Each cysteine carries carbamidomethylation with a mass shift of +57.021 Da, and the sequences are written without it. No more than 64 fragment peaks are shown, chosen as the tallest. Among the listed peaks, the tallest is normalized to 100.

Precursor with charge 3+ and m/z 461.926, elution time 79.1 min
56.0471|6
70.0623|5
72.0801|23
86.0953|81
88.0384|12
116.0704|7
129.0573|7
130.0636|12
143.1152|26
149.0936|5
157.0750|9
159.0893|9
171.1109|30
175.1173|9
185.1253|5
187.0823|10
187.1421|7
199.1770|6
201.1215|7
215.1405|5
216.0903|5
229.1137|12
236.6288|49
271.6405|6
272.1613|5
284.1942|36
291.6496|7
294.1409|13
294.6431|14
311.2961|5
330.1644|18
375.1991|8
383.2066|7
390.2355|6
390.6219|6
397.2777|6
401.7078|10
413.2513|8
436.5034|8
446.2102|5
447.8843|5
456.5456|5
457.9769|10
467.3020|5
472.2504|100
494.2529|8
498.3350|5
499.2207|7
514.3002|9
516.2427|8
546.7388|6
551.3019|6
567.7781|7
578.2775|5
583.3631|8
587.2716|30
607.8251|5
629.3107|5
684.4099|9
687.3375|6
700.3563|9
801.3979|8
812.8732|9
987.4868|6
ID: AVLLWTLDPAER
Reliability: almost certain
Modified residues: none
Elemental formula: C64H102N16O18
Theoretical neutral mass: 1382.7558 Da
Intensity explained: 66%
Backbone bonds with an ion: 9 of 11
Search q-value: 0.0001
Neutral mass: 1382.756 Da
Residues the ladder does not order: A1-V2, A10-E11
Peak labels:
y1 +R: 175.1173
y3 +AE: 375.1991
y4 +P: 472.2504
y4²⁺: 236.6288
y5 +D: 587.2716
y5²⁺: 294.1409
y6 +L: 700.3563
y7 +T: 801.3979
y8 +W: 987.4868
y8²⁺: 494.2529
b2 +AV: 171.1109
b3 +L: 284.1942
b4 +L: 397.2777
b5 +W: 583.3631
b6 +T: 684.4099
a2: 143.1152
int TLD: 330.1644
int LLW: 413.2513
int LLWT: 514.3002
int WTLD: 516.2427
imm P: 70.0623
imm V: 72.0801
imm L/I: 86.0953
imm D: 88.0384
imm W: 159.0893

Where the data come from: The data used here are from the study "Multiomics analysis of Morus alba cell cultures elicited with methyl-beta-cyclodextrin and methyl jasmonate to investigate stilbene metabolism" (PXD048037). The sample was obtained from Morus alba. Experimental condition: material: suspension culture cells; extract: total protein, phenol extraction, tryptic digest. Proteins were proteolysed with trypsin. Fragmentation by CID; spectra measured on 6550 iFunnel Q-TOF LC/MS.